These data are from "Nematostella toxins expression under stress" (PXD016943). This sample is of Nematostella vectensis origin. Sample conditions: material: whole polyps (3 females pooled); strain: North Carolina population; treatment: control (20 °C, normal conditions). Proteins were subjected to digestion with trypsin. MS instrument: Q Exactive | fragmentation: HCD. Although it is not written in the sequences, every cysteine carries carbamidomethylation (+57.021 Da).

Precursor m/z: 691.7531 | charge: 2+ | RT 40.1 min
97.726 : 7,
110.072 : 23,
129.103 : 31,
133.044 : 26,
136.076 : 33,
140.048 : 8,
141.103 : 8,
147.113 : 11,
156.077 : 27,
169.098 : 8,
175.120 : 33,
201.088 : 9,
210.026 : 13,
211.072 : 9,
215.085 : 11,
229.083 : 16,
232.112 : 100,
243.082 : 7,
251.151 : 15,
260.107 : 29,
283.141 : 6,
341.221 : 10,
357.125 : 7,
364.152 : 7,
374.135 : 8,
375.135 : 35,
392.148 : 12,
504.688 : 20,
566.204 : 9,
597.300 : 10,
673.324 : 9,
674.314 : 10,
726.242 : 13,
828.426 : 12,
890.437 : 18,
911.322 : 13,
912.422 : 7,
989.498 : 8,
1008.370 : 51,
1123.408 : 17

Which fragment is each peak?
y1+ (156.077), y4+ (566.204), y5+ (726.242), y7+ (911.322), y8+ (1008.370), y8++ (504.688), y9+ (1123.408), b2+ (260.107), b3+ (375.135), b3-H2O+ (357.125), a1+ (133.044), a2+ (232.112), int(PGQ) (283.141), H immonium (110.072), Y immonium (136.076)

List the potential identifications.
CVDPGQCSCYH
Assignment confidence: 0.99

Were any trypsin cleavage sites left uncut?
Count: 0.

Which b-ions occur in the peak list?
b2 and b3.

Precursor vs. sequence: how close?
Expected m/z 691.7497; deviation +4.8 ppm.

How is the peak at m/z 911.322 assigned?
m/z 911.322 is y7+: the last 7 residues (GQCSCYH), charge 1+.